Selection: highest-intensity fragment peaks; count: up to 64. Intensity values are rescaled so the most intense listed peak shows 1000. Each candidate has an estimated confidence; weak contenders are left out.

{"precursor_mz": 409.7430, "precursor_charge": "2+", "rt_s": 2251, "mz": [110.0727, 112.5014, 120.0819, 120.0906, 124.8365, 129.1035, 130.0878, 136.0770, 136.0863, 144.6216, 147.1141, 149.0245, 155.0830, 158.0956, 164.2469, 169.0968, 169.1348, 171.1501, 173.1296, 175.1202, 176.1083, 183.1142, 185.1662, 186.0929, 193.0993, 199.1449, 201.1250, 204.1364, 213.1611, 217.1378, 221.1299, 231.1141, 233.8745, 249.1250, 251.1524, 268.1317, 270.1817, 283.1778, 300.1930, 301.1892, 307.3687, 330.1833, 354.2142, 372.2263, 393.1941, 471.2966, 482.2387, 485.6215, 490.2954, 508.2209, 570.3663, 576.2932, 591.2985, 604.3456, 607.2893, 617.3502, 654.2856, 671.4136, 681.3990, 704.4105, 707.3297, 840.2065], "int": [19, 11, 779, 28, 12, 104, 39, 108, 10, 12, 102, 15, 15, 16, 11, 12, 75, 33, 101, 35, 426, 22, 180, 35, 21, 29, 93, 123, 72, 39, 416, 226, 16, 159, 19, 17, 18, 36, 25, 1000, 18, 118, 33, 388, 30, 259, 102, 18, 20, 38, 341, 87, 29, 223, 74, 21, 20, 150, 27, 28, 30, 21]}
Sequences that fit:
#1 FTVVAPGK: 99%
PTMs: none; Chemical formula: C39H63N9O10; Calculated monoisotopic mass: 817.4698 Da; Error: +2.0 ppm; Bond coverage: 7 of 7; Source protein: Cathepsin L2 (CTSV, O60911); Taxon: Homo sapiens; Precursor neutral mass: 817.471 Da
Annotated peaks:
* 120.0819 = imm(F)
* 129.1035 = y1-H2O
* 130.0878 = y1-NH3
* 147.1141 = y1
* 155.0830 = int PG
* 169.0968 = int AP
* 171.1501 = int VV-CO
* 173.1296 = int TV-CO
* 183.1142 = int TV-H2O
* 199.1449 = int VV
* 201.1250 = int TV
* 204.1364 = y2
* 221.1299 = a2
* 231.1141 = b2-H2O
* 249.1250 = b2
* 270.1817 = int VVA
* 283.1778 = y3-H2O
* 300.1930 = int TVV
* 301.1892 = y3
* 330.1833 = b3-H2O
* 354.2142 = y4-H2O
* 372.2263 = y4
* 471.2966 = y5
* 570.3663 = y6
* 671.4136 = y7

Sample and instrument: Sampled organism(s): Homo sapiens. The fragmentation method was HCD.